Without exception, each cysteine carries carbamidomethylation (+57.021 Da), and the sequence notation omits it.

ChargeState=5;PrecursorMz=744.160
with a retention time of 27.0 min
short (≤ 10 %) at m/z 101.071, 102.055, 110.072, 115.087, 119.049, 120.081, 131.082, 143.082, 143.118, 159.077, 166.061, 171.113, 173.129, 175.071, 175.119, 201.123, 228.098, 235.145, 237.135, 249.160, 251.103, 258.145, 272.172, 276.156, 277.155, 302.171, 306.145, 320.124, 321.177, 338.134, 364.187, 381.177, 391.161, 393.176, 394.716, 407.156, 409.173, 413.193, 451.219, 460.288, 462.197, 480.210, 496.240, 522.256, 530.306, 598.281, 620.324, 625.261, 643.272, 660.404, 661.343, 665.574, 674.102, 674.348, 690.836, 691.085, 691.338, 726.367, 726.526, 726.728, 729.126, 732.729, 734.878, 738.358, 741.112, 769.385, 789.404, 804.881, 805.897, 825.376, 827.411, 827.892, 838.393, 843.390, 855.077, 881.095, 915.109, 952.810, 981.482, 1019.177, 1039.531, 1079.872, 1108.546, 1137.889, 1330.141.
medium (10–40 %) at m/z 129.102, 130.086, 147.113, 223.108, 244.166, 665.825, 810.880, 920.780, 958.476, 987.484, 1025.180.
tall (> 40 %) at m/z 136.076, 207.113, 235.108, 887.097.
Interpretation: YAASSYLSLTPEQWKSHRSYSCRVTHEGSTVE
Confidence: about even, 60%
Also possible: none
Observed mass: 3715.764 Da
Identified fragments:
| m/z | ion |
|---|---|
| 101.07 | imm(Q) |
| 102.06 | imm(E) |
| 110.07 | imm(H) |
| 136.08 | imm(Y) |
| 207.11 | a(2) |
| 235.11 | b(2) |
| 302.17 | internal-SLT |
| 306.15 | b(3) |
| 320.12 | internal-SSY-18 |
| 338.13 | internal-SSY |
| 364.19 | internal-SYL |
| 393.18 | b(4) |
| 409.17 | internal-ASSY |
| 451.22 | internal-SSYL |
| 462.20 | b(5)-18 |
| 480.21 | b(5) |
| 625.26 | b(6)-18 |
| 643.27 | b(6) |
| 738.36 | b(7)-18 |
| 825.38 | b(8)-18 |
| 843.39 | b(8) |
| 855.08 | y(21)(3+) |
| 1137.89 | y(29)(3+) |

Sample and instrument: The sample under study is from Homo sapiens. Recorded for this sample: material: blood plasma; clinical group: obesity; extract: undepleted plasma digest. How were the ions fragmented? By HCD.